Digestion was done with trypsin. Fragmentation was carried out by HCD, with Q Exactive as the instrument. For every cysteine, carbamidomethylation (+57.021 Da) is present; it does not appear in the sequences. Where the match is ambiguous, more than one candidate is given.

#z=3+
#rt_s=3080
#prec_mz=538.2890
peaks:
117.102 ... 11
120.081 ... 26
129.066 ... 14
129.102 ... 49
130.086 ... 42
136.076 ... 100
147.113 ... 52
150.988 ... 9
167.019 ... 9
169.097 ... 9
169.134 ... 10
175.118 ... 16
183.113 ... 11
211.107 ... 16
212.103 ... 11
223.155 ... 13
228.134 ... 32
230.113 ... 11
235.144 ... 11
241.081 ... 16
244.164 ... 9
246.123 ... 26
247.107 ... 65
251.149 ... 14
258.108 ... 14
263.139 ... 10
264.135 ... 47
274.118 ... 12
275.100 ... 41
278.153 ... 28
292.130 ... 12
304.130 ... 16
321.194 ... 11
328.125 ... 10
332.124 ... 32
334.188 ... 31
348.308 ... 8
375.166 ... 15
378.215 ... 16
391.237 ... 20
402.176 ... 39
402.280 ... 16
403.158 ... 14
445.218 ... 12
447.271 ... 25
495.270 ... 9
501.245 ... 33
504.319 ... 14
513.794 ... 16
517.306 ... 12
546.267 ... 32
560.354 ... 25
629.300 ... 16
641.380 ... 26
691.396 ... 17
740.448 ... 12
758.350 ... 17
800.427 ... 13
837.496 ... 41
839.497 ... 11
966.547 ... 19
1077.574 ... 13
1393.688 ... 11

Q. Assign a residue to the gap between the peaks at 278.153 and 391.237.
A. Gap of 113.084 observed, consistent with residue mass 113.084 for leucine or isoleucine (L/I).

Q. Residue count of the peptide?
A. It contains 14 residues.

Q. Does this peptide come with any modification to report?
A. Negative.

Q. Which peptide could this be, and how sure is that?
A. QYGAVQEPVHILMK (confidence 0.99)

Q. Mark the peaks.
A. 136.076 -> Y immonium | 147.113 -> y1 | 129.102 -> y1-18 | 264.135 -> a2 | 130.086 -> y1-17 | 275.100 -> b2-17 | 837.496 -> y7 | 402.176 -> b4-18 | 501.245 -> b5-18 | 546.267 -> b10-18^2 | 332.124 -> b3-17 | 228.134 -> VQ internal | 334.188 -> PVH internal | 278.153 -> y2 | 641.380 -> y5 | 560.354 -> PVHIL internal | 447.271 -> PVHI internal | 391.237 -> y3 | 966.547 -> y8 | 758.350 -> b7-18 | 691.396 -> PVHILM internal | 629.300 -> b6-18 | 251.149 -> HI internal | 403.158 -> b4-17 | 129.066 -> GA internal | 258.108 -> QE internal | 504.319 -> y4 | 223.155 -> HI-28 internal | 1077.574 -> y9-17 | 274.118 -> b2-18 | 740.448 -> y6 | 292.130 -> b2 | 230.113 -> QE-28 internal | 321.194 -> y5^2

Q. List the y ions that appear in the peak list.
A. y1, y2, y3, y4, y5, y6, y7 and y8.